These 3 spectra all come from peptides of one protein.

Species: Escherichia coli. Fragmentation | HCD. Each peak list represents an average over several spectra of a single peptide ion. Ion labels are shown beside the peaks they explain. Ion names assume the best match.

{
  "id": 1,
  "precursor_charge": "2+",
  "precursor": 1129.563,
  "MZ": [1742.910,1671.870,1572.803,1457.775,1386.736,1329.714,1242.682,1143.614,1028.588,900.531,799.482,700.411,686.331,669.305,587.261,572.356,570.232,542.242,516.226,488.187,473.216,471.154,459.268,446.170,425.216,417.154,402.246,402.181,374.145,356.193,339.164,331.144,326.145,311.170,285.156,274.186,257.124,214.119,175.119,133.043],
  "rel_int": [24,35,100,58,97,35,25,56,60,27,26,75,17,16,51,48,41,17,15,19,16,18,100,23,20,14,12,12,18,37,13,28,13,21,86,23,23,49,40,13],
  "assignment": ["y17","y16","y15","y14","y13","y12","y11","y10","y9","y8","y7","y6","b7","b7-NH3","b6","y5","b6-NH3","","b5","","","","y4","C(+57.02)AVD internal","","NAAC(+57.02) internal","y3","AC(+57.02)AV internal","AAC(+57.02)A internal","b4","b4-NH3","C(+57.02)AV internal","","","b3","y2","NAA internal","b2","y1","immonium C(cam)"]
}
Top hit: VNAAC(+57.02)AVDAGSVDQTVQLGQVR
ID confidence: 99%

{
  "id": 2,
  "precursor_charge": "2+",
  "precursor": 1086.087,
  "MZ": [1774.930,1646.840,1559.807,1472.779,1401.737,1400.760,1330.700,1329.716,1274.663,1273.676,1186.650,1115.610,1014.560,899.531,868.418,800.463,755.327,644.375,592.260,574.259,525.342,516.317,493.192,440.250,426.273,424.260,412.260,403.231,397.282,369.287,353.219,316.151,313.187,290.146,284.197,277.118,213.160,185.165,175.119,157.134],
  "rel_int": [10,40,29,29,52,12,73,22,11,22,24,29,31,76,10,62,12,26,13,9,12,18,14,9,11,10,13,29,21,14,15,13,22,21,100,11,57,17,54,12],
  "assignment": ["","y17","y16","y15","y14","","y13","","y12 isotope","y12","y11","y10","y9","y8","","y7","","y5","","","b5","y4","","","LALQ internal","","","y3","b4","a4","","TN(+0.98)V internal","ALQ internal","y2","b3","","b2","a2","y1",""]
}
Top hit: VLALQSSAAGSATN(+0.98)VGVQILDR
ID confidence: 99%

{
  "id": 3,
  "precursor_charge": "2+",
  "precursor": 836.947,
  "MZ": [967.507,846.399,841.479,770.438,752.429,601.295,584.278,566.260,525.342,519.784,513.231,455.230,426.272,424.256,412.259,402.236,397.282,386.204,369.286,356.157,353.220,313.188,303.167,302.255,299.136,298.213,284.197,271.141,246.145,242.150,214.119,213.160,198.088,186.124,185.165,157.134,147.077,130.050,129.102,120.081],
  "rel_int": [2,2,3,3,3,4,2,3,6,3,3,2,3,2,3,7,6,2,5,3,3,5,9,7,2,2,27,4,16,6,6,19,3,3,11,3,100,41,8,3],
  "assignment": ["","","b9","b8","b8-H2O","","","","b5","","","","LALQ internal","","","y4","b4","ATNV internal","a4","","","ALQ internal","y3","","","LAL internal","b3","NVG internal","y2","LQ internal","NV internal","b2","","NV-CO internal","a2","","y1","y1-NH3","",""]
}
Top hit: VLALQSSAAGSATNVGVQ
ID confidence: 99%

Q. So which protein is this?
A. Type-1 fimbrial protein, A chain (fimA, P04128).

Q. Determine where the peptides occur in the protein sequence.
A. VNAACAVDAGSVDQTVQLGQVR (40-61), VLALQSSAAGSATNVGVQ (108-125), VLALQSSAAGSATNVGVQILDR (108-129).

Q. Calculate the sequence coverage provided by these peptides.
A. Coverage 24% (44/182 residues).